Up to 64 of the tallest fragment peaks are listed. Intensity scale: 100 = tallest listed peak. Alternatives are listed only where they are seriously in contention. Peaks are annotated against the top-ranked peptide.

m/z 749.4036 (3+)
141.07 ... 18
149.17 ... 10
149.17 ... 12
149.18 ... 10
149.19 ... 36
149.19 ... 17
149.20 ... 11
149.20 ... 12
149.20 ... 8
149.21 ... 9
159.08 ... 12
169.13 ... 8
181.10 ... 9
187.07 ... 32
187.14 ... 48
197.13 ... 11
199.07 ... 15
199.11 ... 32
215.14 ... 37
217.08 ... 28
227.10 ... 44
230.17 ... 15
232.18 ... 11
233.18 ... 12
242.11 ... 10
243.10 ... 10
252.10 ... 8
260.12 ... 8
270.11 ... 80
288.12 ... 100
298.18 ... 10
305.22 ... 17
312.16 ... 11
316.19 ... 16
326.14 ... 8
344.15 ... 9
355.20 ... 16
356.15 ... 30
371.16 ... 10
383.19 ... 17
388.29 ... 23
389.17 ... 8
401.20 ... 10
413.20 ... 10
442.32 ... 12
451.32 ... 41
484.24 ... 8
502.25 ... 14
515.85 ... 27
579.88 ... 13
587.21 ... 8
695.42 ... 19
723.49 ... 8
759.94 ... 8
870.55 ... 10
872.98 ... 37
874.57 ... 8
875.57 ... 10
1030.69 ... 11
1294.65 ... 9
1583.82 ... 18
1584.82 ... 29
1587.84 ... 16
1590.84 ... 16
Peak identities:
- 451.32: y1+ +K[+304.2071]
- 442.32: y2++ +K[+304.2071]
- 1030.69: y3+ +F
- 515.85: y3++
- 579.88: y4++ +Q
- 695.42: y6++ +CQ
- 759.94: y7++ +E
- 872.98: y9++ +PE
- 187.07: b2+ +AD
- 288.12: b3+ +T
- 401.20: b4+ +L
- 502.25: b5+ +T
- 270.11: b3-H2O+
- 383.19: b4-H2O+
- 484.24: b5-H2O+
- 159.08: a2+
- 260.12: a3+
- 298.18: int(TLT-H2O)
- 316.19: int(TLT)
- 356.15: int(PEE)
- 587.21: int(PEECQ)
- 305.22: tag ion
Leading candidate: ADTLTPEECQQFK[+304.2071]K[+304.2071] (prob. 99%)
Theoretical neutral mass: 2245.1910 Da; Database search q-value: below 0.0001; Protein: Septin-7 (Septin7, O55131); Position in protein: 195-208; Organism: Mus musculus; Precursor neutral mass: 2245.189 Da

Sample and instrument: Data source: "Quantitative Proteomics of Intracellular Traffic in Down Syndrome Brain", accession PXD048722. The sample analysed here came from Mus musculus. Conditions of this sample: strain: Ts65Dn x B6C3F1 offspring; material: cerebral cortex synaptic fraction; extract: Triton-insoluble synaptic fraction. Cleavage enzyme: trypsin. Instrument for these spectra: Orbitrap Fusion.